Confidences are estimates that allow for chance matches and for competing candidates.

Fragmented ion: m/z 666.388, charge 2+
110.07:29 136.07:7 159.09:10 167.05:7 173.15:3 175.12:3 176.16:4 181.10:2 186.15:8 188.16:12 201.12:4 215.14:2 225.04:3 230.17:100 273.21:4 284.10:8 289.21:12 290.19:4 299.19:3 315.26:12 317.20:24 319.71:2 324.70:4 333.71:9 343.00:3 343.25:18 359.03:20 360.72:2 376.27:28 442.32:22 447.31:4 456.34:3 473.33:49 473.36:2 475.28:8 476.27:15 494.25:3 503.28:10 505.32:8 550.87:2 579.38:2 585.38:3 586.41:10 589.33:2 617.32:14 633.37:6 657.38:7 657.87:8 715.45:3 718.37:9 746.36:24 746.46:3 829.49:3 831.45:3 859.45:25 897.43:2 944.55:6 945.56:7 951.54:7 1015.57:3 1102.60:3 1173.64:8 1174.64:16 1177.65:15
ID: [+229.1629]-SWNELPK[+229.1629] (confidence 99%)
Mods: a TMT 6/10/11-plex tag on the N-terminus and a TMT 6/10/11-plex tag on K7
Formula: C56[13C]8H100N12[15N]2O16
Calculated monoisotopic mass: 1330.7651 Da
Intensity explained: 53%
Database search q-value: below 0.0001
Stretches of unproven order: none
What each peak is:
110.07 29 n/a
136.07 7 n/a
159.09 10 imm(W)
167.05 7 n/a
173.15 3 n/a
175.12 3 n/a
176.16 4 n/a
181.10 2 n/a
186.15 8 n/a
188.16 12 n/a
201.12 4 n/a
215.14 2 n/a
225.04 3 n/a
230.17 100 intact tag
273.21 4 n/a
284.10 8 n/a
289.21 12 a1
290.19 4 n/a
299.19 3 n/a
315.26 12 n/a
317.20 24 b1
319.71 2 n/a
324.70 4 n/a
333.71 9 n/a
343.00 3 n/a
343.25 18 n/a
359.03 20 n/a
360.72 2 n/a
376.27 28 y1
442.32 22 n/a
447.31 4 n/a
456.34 3 n/a
473.33 49 y2
473.36 2 n/a
475.28 8 a2
476.27 15 n/a
494.25 3 n/a
503.28 10 b2
505.32 8 n/a
550.87 2 n/a
579.38 2 n/a
585.38 3 n/a
586.41 10 y3
589.33 2 a3
617.32 14 b3
633.37 6 n/a
657.38 7 prec-18^2
657.87 8 prec-17^2
715.45 3 y4
718.37 9 a4
746.36 24 b4
746.46 3 n/a
829.49 3 y5
831.45 3 a5
859.45 25 b5
897.43 2 n/a
944.55 6 n/a
945.56 7 n/a
951.54 7 n/a
1015.57 3 y6
1102.60 3 n/a
1173.64 8 n/a
1174.64 16 n/a
1177.65 15 n/a

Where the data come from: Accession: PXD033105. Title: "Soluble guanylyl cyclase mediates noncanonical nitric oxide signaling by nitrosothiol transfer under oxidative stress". Organisms in this study: Mus musculus and Rattus norvegicus. Proteins were cut into peptides with trypsin. The instrument in this experiment was Q Exactive HF.